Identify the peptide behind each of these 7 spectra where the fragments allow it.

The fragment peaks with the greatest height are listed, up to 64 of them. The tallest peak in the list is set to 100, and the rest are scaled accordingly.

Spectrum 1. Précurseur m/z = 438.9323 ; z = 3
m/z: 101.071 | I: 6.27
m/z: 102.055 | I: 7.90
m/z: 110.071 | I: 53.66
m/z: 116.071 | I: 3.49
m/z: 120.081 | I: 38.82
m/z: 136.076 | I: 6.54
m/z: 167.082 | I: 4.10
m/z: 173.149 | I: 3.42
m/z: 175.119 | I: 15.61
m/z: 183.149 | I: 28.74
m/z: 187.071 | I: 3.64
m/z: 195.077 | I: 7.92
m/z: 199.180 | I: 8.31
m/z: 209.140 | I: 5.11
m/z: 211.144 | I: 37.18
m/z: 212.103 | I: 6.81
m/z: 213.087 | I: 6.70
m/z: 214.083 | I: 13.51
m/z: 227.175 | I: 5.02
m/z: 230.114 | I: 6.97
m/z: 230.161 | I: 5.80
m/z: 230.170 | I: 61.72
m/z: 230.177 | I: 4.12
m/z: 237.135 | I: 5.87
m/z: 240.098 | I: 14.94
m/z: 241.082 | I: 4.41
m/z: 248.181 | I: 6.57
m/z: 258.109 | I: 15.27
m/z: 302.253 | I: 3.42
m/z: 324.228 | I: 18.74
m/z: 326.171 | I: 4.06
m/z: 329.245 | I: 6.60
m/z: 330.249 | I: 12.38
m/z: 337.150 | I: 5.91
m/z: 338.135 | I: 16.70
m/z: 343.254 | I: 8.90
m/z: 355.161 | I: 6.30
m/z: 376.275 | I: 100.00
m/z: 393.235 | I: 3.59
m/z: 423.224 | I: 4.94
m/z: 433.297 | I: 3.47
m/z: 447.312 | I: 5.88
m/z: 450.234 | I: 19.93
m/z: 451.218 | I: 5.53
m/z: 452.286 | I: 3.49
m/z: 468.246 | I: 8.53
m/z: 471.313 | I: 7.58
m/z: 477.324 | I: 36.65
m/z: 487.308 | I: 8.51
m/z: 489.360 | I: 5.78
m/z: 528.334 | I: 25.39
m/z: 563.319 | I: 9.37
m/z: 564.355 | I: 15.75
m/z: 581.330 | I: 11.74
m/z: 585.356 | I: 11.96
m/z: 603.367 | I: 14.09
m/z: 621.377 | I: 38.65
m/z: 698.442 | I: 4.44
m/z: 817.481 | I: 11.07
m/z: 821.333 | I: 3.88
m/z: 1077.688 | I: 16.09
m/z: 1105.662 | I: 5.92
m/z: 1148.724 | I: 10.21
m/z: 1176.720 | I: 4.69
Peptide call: QEPLLIGSTK[TMT6plex]
Estimated probability: 99%
Alternative assignments: -
PTMs: a TMT 6/10/11-plex tag on K10
Formula: C56[13C]4H104N13[15N]O18
Error: -0.5 ppm
Backbone bonds with an ion: 8 of 9
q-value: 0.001
Precursor neutral mass: 1313.775 Da
Peak labels:
y1	376.275
intact tag	230.170
y4	621.377
int(PL)	211.144
y2	477.324
int(PL-CO)	183.149
b4-H2O	450.234
int(PLL)	324.228
b3-NH3	338.135
y3	564.355
b2	258.109
b2-H2O	240.098
y4-H2O	603.367
y9-NH3++	585.356
b5	581.330
b5-H2O	563.319
b4	468.246
int(LL-CO)	199.180
imm. E	102.055
a2	230.114
b3	355.161
a1	101.071
b3-H2O	337.150
y2-H2O++	230.161
b4-NH3	451.218
int(LL)	227.175
b2-NH3	241.082

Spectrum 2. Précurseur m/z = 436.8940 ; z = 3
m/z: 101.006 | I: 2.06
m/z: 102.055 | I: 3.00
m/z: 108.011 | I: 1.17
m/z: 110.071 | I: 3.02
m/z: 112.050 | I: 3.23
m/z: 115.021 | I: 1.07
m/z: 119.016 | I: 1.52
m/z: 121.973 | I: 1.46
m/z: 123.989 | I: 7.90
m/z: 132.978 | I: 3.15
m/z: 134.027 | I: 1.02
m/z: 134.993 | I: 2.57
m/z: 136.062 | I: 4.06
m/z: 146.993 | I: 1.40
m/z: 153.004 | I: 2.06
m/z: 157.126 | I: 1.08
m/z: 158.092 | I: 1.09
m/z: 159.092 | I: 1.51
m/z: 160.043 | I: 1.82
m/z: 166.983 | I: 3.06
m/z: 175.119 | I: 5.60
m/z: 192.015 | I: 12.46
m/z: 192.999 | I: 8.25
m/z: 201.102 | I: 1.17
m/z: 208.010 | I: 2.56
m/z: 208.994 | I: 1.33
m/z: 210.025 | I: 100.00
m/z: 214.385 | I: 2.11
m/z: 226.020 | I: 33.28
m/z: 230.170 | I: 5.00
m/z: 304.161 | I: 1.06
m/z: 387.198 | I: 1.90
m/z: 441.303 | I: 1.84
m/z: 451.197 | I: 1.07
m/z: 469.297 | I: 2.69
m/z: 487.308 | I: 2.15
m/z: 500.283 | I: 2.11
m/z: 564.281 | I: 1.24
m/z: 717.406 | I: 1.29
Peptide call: EK[TMT6plex]EELM[Oxidation]ER
Estimated probability: 90%
Alternative assignments: -
PTMs: a TMT 6/10/11-plex tag on K2 and oxidation on M6
Formula: C51[13C]4H94N13[15N]O20S
Error: +0.6 ppm
Backbone bonds with an ion: 5 of 7
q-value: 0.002
Precursor neutral mass: 1307.660 Da
Peak labels:
y1	175.119
intact tag	230.170
a1	102.055
b2-H2O	469.297
b2	487.308
y4-CH4SO	500.283
y3-CH4SO	387.198
y4	564.281
y1-NH3	158.092
y3	451.197
y2	304.161

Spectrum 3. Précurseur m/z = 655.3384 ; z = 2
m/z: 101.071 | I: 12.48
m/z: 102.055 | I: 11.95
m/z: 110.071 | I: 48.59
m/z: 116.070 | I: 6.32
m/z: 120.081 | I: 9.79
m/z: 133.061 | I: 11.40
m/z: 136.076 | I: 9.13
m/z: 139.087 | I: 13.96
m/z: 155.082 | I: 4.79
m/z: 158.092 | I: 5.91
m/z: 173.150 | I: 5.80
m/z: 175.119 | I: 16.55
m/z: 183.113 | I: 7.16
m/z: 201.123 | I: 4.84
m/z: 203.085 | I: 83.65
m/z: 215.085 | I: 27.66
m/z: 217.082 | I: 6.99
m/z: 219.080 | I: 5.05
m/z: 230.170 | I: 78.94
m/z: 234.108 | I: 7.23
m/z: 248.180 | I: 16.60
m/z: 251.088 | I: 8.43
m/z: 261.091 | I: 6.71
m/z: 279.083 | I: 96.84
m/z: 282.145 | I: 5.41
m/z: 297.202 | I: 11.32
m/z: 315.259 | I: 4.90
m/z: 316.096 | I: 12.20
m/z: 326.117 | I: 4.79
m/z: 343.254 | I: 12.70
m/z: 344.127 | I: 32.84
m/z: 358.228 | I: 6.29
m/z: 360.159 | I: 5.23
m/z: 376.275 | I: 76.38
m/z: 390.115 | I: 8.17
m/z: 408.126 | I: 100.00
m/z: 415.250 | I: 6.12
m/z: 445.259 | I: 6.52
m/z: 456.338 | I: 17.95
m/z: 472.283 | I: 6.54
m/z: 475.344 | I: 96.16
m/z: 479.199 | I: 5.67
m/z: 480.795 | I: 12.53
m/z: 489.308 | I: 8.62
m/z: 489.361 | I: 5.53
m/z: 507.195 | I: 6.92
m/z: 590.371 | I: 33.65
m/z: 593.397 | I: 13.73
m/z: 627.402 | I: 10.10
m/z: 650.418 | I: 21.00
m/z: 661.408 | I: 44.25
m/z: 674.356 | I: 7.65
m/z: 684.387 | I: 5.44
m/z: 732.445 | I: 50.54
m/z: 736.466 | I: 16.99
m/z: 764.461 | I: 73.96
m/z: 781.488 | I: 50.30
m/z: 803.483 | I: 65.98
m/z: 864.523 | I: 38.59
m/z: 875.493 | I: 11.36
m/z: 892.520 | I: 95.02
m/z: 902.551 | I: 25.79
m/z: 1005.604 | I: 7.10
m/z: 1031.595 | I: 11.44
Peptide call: M[Oxidation]MEVAAADVK[TMT6plex]
Estimated probability: 60%
Alternative assignments: MM[Oxidation]EVAAADVK[TMT6plex] (40%)
Precursor neutral mass: 1308.662 Da
Peak labels under the best match:
b3	408.126
b2	279.083
y2	475.344
intact tag	230.170
y1	376.275
y6	803.483
y5	732.445
y4	661.408
y3	590.371
b3-CH4SO	344.127
b2-CH4SO	215.085
y7	902.551
imm. E	102.055
y8	1031.595
a2	251.088
b3-H2O	390.115
b4	507.195
int(ME)	261.091
a4	479.199
int(MEV)	360.159

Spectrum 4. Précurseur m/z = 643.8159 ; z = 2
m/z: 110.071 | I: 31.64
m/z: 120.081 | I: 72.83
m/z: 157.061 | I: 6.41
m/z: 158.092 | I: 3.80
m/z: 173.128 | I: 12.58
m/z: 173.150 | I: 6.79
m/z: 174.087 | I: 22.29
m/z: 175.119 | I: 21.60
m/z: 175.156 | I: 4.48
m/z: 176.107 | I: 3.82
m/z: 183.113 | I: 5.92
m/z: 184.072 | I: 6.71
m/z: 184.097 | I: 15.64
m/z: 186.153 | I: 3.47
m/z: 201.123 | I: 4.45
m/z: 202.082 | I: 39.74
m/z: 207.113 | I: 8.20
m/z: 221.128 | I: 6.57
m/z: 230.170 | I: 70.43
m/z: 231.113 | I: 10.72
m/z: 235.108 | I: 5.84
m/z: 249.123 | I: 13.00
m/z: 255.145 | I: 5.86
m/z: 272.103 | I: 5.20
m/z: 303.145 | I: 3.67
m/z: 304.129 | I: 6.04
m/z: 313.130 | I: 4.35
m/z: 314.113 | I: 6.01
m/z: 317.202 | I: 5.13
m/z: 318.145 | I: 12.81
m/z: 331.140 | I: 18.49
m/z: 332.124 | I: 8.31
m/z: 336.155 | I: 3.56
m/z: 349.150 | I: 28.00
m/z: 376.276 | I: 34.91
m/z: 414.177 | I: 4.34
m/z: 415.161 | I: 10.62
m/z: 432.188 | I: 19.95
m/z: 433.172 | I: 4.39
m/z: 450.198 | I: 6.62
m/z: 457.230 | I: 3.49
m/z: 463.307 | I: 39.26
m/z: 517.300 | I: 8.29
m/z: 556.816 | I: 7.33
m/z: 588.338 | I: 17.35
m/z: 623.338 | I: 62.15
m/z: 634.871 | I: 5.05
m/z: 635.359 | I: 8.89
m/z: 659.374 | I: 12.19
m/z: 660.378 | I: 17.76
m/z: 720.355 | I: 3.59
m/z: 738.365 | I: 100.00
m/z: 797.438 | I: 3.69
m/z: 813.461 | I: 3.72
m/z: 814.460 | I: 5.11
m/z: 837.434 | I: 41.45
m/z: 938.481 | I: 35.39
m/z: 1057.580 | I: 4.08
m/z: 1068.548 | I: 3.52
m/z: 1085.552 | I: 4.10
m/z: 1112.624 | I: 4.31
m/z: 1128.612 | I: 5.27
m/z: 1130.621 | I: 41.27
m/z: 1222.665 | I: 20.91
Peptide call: NSFTVDC[Carbamidomethyl]SK[TMT6plex]
Estimated probability: 99%
Alternative assignments: -
PTMs: carbamidomethylation on C7 and a TMT 6/10/11-plex tag on K9
Formula: C51[13C]4H88N13[15N]O19S
Error: -0.2 ppm
Backbone bonds with an ion: 7 of 8
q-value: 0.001
Precursor neutral mass: 1285.617 Da
Peak labels:
y4	738.365
imm. F	120.081
intact tag	230.170
y3	623.338
y5	837.434
b2	202.082
y2	463.307
y6	938.481
y1	376.276
b3	349.150
a2	174.087
b4-H2O	432.188
b3-H2O	331.140
int(FT)	249.123
int(SFT-H2O)	318.145
int(TV-CO)	173.128
int(FT-H2O)	231.113
b3-NH3	332.124
int(SF-CO)	207.113
b2-H2O	184.072
b4	450.198
int(FT-CO)	221.128
int(TV-H2O)	183.113
int(SF)	235.108
int(TV)	201.123
b4-NH3	433.172
y7	1085.552
y4-H2O	720.355
int(SFT)	336.155

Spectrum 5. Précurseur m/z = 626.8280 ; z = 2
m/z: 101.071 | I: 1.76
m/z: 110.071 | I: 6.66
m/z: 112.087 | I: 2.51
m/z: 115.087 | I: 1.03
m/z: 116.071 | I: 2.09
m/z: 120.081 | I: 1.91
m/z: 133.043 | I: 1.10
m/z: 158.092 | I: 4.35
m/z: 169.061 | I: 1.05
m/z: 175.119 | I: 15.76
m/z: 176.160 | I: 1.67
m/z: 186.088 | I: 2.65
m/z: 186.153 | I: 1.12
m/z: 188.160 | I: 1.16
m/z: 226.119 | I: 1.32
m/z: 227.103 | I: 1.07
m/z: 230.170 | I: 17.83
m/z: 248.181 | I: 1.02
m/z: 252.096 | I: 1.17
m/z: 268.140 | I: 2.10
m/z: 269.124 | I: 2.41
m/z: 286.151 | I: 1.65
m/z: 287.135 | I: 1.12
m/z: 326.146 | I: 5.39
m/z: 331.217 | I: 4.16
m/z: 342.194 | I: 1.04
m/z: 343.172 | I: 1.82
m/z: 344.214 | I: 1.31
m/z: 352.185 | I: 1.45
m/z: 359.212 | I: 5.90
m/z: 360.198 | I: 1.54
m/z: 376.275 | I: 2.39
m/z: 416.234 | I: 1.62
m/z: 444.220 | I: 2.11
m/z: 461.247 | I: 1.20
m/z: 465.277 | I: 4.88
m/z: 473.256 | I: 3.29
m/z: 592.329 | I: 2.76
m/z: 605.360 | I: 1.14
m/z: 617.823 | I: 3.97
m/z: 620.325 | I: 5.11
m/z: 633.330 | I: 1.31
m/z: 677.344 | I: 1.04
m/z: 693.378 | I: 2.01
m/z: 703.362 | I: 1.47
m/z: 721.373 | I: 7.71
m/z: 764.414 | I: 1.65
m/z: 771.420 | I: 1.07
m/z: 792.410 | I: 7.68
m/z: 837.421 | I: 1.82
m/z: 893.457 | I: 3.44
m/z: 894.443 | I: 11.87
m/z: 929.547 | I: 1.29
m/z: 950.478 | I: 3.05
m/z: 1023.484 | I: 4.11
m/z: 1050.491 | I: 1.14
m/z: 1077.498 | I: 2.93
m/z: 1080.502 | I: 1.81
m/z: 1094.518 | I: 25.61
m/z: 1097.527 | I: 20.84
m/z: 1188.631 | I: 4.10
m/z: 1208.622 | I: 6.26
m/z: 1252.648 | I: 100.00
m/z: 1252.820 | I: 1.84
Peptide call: [TMT6plex]-EGGFTATGQR
Estimated probability: 99%
Alternative assignments: -
PTMs: a TMT 6/10/11-plex tag on the N-terminus
Formula: C50[13C]4H86N15[15N]O18
Error: +0.3 ppm
Backbone bonds with an ion: 9 of 9
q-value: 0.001
Precursor neutral mass: 1251.641 Da
Peak labels:
p	1252.648
intact tag	230.170
y1	175.119
y9	894.443
b5	721.373
b6	792.410
b1	359.212
b4	620.325
y1-NH3	158.092
a1	331.217
p-H2O++	617.823
b7	893.457
b3	473.256
b8	950.478
a4	592.329
imm. R-NH3	112.087
int(TGQ-H2O)	269.124
y4-NH3	444.220
a5	693.378
imm. F	120.081
y3-NH3	343.172
y8	837.421
imm. Q	101.071
a6	764.414
y2-NH3	286.151
b2	416.234
y3	360.198
b5-H2O	703.362
y6	633.330
y4	461.247
int(TGQ)	287.135

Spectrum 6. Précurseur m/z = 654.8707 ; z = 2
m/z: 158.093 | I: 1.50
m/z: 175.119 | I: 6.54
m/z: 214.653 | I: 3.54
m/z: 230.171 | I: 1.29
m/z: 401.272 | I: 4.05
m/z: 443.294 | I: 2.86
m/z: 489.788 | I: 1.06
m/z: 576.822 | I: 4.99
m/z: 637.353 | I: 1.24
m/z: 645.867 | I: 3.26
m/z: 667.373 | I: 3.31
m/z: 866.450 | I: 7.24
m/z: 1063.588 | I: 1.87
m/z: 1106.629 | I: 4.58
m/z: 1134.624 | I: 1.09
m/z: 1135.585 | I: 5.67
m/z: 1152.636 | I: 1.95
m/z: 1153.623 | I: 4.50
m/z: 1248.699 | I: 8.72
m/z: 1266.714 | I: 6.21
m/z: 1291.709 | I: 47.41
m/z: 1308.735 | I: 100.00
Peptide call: [TMT6plex]-GRP[Oxidation]GAPGPAGAR
Estimated probability: 35%
Alternative assignments: -
Precursor neutral mass: 1307.727 Da
Peak labels:
p	1308.735
y10	866.450
y1	175.119
a11	1106.629
b5-NH3	667.373
p-H2O++	645.867
b2	443.294
b10	1063.588
y1-NH3	158.093
intact tag	230.171
b11	1134.624

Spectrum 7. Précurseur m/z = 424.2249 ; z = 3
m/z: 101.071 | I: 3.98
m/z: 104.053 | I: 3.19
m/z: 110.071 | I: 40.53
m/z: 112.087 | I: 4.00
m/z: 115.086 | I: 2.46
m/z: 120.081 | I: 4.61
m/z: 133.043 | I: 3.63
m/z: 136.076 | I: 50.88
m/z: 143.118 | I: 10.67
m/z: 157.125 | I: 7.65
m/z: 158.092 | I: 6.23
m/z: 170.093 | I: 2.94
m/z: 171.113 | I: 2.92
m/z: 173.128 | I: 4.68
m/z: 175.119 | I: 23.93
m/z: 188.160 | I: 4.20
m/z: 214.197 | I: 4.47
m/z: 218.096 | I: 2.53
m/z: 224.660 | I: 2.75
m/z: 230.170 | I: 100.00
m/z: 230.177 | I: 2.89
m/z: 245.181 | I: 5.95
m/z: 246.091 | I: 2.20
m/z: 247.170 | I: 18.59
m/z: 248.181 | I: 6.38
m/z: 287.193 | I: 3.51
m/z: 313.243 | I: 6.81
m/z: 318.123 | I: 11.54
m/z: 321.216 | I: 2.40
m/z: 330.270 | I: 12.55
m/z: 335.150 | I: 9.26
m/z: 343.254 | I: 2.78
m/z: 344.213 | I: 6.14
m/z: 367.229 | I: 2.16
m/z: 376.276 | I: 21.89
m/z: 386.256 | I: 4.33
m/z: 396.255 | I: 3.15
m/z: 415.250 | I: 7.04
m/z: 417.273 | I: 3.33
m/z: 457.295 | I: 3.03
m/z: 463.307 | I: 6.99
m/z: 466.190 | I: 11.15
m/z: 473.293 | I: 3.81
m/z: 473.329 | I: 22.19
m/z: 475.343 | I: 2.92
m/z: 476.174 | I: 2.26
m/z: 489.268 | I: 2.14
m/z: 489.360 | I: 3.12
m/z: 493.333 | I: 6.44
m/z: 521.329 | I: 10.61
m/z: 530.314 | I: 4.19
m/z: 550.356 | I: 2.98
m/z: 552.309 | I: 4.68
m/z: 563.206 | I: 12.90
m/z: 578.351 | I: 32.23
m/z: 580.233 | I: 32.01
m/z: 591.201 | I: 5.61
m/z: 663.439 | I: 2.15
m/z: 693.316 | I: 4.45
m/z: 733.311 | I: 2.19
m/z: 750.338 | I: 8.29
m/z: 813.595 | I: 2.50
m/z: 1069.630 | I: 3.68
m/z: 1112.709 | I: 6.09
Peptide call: K[TMT6plex]YGLNMC[Carbamidomethyl]R
Estimated probability: 90%
Alternative assignments: [TMT6plex]-KYGLNMC[Carbamidomethyl]R (5%)
PTMs: a TMT 6/10/11-plex tag on K1 and carbamidomethylation on C7
Formula: C51[13C]4H92N15[15N]O14S2
Error: +0.3 ppm
Backbone bonds with an ion: 6 of 7
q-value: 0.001
Precursor neutral mass: 1269.653 Da
Peak labels under the best match:
intact tag	230.170
imm. Y	136.076
b3	578.351
y4	580.233
y1	175.119
y4-NH3	563.206
a1	330.270
y2-NH3	318.123
y3	466.190
b2	521.329
y2	335.150
y6	750.338
a2	493.333
y1-NH3	158.092
y5	693.316
imm. R-NH3	112.087
imm. C(cam)	133.043
imm. M	104.053
a3	550.356
y6-NH3	733.311

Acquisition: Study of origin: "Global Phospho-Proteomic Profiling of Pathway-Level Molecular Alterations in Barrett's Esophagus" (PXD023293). Species of origin: Homo sapiens. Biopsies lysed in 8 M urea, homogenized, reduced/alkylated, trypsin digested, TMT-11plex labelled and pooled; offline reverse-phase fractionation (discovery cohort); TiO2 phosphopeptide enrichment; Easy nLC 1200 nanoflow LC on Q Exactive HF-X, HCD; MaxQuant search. Digest: trypsin. Instrument = Q Exactive HF-X. Note that fragments of known charge are reported as if singly charged.